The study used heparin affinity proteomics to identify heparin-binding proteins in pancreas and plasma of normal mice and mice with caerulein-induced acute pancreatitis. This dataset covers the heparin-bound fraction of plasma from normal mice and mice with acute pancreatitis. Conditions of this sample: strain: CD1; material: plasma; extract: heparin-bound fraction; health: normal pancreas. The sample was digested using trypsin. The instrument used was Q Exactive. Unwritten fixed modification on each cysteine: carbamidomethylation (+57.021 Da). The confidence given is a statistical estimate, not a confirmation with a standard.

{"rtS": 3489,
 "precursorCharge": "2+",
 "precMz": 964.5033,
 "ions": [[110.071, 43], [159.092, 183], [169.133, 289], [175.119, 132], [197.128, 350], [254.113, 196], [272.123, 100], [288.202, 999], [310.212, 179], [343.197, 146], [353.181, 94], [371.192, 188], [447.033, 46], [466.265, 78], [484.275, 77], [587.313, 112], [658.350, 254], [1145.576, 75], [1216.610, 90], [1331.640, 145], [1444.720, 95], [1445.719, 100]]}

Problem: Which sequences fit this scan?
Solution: SSPVIIDASTAIDAPSN[Deamidated]LR 0.99

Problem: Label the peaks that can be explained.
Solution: internal PV-28 (169.13), y1 (175.12), internal PV (197.13), b3-18 (254.11), b3 (272.12), y2 (288.20), internal PVI (310.21), a4 (343.20), b4-18 (353.18), b4 (371.19), b5-18 (466.27), b5 (484.28), y5 (587.31), y6 (658.35), y11 (1145.58), y12 (1216.61), y13 (1331.64), y14 (1444.72), y14 isotope (1445.72)

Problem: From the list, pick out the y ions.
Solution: y1, y2, y5, y6, y11, y12, y13 and y14.